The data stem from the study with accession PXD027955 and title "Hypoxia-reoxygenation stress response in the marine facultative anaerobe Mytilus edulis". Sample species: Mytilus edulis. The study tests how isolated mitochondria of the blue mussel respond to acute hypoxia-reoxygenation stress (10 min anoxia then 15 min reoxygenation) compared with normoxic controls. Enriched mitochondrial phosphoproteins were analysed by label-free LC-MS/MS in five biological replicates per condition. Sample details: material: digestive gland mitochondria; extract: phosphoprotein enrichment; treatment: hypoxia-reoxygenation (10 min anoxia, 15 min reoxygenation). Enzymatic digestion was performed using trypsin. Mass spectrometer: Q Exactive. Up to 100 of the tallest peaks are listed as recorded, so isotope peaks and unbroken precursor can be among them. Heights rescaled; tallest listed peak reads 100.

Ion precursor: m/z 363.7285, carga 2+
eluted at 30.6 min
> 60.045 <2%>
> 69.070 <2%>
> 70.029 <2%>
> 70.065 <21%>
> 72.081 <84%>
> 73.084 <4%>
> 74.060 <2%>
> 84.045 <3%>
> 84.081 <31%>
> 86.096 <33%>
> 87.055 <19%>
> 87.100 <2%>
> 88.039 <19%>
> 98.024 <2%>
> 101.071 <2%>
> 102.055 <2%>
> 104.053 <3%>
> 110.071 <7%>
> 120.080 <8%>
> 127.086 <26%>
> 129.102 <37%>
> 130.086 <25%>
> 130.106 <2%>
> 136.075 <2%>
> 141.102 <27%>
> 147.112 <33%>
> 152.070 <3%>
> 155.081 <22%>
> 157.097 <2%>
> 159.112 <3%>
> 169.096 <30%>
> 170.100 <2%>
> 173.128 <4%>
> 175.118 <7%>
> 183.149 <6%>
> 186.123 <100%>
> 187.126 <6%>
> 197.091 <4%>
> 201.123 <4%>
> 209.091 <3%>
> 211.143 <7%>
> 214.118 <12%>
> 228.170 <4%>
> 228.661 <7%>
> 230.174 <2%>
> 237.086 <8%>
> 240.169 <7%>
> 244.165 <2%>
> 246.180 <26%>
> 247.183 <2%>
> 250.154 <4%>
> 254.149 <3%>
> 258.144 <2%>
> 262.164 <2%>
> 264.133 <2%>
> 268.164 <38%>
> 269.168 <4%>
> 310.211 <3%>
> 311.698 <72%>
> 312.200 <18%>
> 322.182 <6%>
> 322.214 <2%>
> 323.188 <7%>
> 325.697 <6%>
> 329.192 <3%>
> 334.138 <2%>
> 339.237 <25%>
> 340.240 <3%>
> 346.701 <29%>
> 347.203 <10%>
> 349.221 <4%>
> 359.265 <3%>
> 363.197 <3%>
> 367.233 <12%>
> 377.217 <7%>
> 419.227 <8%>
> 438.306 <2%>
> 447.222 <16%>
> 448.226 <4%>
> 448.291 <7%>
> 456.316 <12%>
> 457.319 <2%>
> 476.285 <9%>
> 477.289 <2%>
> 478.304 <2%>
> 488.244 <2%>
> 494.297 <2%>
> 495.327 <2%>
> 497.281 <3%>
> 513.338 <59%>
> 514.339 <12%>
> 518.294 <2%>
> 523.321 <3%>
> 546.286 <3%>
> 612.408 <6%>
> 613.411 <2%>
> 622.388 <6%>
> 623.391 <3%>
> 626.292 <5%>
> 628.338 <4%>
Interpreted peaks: 147.112 (y1), 246.180 (y2), 359.265 (y3), 456.316 (y4), 228.661 (y4^2+), 513.338 (y5), 612.408 (y6), 214.118 (b2), 129.102 (y1-H2O), 130.086 (y1-NH3), 228.170 (y2-H2O), 438.306 (y4-H2O), 197.091 (b2-NH3), 87.055 (a1), 186.123 (a2), 127.086 (internal GP-CO), 155.081 (internal GP), 157.097 (internal VG), 183.149 (internal PL-CO), 211.143 (internal PL), 254.149 (internal VGP), 268.164 (internal GPL), 310.211 (internal PLV), 367.233 (internal VGPL), 70.065 (imm P), 72.081 (imm V), 84.081 (imm K-NH3), 86.096 (imm L/I), 73.084 (imm V isotope), 87.100 (imm L/I isotope), 130.106 (y1-H2O isotope), 187.126 (a2 isotope), 247.183 (y2 isotope), 269.168 (internal GPL isotope), 457.319 (y4 isotope), 514.339 (y5 isotope), 613.411 (y6 isotope)
Rank 1: NVGPLVK (0.99)
Calculated mass: 725.4436 Da
Matched intensity: 60%
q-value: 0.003
Observed mass: 725.442 Da
Order not shown by the fragments: none